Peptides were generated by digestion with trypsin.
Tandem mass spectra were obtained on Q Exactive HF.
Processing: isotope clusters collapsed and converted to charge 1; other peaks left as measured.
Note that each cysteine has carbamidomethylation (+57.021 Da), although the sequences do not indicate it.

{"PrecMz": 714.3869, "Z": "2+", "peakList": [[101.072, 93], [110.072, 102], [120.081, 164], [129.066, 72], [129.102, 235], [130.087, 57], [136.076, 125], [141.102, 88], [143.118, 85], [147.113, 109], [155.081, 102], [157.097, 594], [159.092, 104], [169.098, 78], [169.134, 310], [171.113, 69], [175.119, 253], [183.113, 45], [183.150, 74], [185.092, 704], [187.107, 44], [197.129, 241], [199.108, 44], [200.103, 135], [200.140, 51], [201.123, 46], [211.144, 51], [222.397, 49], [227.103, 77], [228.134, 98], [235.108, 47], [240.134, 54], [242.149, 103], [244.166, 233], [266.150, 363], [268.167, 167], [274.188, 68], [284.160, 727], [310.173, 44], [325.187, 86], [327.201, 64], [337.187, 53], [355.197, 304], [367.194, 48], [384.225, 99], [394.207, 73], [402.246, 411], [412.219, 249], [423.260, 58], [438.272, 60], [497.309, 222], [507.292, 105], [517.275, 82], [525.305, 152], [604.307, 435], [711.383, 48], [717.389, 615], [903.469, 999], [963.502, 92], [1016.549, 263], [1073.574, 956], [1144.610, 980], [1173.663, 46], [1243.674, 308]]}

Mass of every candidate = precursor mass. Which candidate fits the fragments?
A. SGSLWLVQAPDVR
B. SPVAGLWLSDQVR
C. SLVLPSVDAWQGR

Option B.

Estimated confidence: 0.99
Peak labels: 101.07 is immonium Q, 129.07 is internal AG, 143.12 is internal VA-28, 157.10 is a2, 159.09 is immonium W, 169.13 is internal PV-28, 171.11 is internal VA, 175.12 is y1, 183.11 is internal LS-18, 185.09 is b2, 197.13 is internal PV, 200.14 is internal QV-28, 201.12 is internal LS, 228.13 is internal QV, 242.15 is internal AGL, 266.15 is b3-18, 268.17 is internal PVA, 274.19 is y2, 284.16 is b3, 325.19 is internal PVAG, 327.20 is a4, 337.19 is b4-18, 355.20 is b4, 384.23 is a5, 394.21 is b5-18, 402.25 is y3, 412.22 is b5, 438.27 is internal PVAGL, 497.31 is a6, 507.29 is b6-18, 517.28 is y4, 525.31 is b6, 604.31 is y5, 711.38 is b7, 717.39 is y6, 903.47 is y7, 1016.55 is y8, 1073.57 is y9, 1144.61 is y10, 1243.67 is y11